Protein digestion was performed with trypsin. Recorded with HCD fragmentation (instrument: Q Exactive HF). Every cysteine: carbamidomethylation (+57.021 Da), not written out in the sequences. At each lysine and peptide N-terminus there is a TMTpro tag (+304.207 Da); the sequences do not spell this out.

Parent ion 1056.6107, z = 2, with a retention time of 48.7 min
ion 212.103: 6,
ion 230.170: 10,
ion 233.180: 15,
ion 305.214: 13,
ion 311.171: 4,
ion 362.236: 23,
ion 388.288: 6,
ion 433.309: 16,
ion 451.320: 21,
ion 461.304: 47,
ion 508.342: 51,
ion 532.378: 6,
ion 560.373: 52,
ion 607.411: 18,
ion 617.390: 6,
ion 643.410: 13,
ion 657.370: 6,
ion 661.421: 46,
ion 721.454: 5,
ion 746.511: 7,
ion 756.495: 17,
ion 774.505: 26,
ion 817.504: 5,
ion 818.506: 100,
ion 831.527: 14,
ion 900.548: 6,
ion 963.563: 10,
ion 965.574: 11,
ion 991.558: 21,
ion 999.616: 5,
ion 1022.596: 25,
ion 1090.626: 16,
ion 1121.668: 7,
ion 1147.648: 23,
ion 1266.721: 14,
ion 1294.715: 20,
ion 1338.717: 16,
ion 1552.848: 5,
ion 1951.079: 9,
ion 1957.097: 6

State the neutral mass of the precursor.
2111.207 Da = 2 × (m/z − 1.00728).

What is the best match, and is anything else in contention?
GVVTIGCVGFPNVGK (confidence 99%)

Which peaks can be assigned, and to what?
212.103: int(PN)
305.214: whole tag
311.171: int(PNV)
362.236: b1
433.309: a2
451.320: y1
461.304: b2
508.342: y2
532.378: a3
560.373: b3
607.411: y3
643.410: b4-H2O
661.421: b4
721.454: y4
746.511: a5
756.495: b5-H2O
774.505: b5
818.506: y5
831.527: b6
963.563: a7
965.574: y6
991.558: b7
1022.596: y7
1090.626: b8
1121.668: y8
1147.648: b9
1266.721: a10
1294.715: b10
1338.717: y10
1552.848: y12

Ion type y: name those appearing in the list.
y1, y2, y3, y4, y5, y6, y7, y8, y10 and y12.

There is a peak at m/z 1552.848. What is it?
m/z 1552.848 represents y12, namely the last 12 residues (TIGCVGFPNVGK), charge 1+.